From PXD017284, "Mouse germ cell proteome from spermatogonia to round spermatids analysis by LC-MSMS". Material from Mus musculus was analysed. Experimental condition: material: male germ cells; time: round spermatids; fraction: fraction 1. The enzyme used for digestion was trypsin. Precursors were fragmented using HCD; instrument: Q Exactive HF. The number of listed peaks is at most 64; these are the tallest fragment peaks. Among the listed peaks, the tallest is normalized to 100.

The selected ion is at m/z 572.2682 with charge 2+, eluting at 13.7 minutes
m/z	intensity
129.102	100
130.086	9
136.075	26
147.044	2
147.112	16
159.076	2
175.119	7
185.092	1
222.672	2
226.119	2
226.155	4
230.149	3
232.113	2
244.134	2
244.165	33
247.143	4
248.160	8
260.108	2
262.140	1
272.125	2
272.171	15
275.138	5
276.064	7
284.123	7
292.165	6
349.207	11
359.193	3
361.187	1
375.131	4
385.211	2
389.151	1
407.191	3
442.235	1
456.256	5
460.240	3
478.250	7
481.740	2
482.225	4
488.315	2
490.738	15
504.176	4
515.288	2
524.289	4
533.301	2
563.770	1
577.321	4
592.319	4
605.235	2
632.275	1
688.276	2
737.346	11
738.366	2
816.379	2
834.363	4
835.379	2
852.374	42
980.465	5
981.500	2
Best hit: YKDC[Carbamidomethyl]VETTK (0.99)
Modifications: carbamidomethylation on C4; Elemental formula: C48H78N12O18S; Monoisotopic mass: 1142.5278 Da; Mass error: -5.2 ppm; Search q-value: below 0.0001; Source protein: Probable helicase senataxin (Setx, A2AKX3); Location: 1531-1539; Taxon: Mus musculus; Measured neutral mass: 1142.522 Da; Residues the ladder does not order: none
Fragment assignments:
y1-H2O	129.102
y1-NH3	130.086
immonium Y	136.075
y1	147.112
y2-H2O	230.149
C[Carbamidomethyl]V-CO internal	232.113
y2	248.160
C[Carbamidomethyl]V internal	260.108
b2-NH3	275.138
DC[Carbamidomethyl] internal	276.064
b2	292.165
y3	349.207
DC[Carbamidomethyl]V internal	375.131
C[Carbamidomethyl]VE internal	389.151
b3	407.191
y4-H2O	460.240
y4	478.250
y8-NH3^2+	482.225
y8^2+	490.738
DC[Carbamidomethyl]VE internal	504.176
y5	577.321
y6	737.346
y7-H2O	834.363
y7	852.374
y8	980.465